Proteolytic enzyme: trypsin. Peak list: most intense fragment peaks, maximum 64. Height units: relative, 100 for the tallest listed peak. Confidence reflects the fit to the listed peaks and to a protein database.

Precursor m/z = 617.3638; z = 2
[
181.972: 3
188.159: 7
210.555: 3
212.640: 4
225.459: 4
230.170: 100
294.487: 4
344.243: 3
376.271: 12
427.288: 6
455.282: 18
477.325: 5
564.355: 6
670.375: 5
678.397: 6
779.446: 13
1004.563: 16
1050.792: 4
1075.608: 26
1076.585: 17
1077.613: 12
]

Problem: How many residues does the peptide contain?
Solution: Residues: 7.

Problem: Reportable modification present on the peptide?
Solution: Yes: a TMT 6/10/11-plex tag on the N-terminus and a TMT 6/10/11-plex tag on K7.

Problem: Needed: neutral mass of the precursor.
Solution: 1232.713 Da, i.e. (m/z − 1.00728) × 2.

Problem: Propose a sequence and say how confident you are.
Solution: [TMT6plex]-PQTNSTK[TMT6plex] (high, 99%)

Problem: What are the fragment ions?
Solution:
y1+ 376.271
y2+ 477.325
y3+ 564.355
y4+ 678.397
y5+ 779.446
b2+ 455.282
b4+ 670.375
a2+ 427.288
intact tag 230.170

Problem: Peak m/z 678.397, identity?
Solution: m/z 678.397 is labelled y4+, which refers to the last 4 residues (NSTK), charge 1+.

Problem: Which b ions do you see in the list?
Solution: b2 and b4.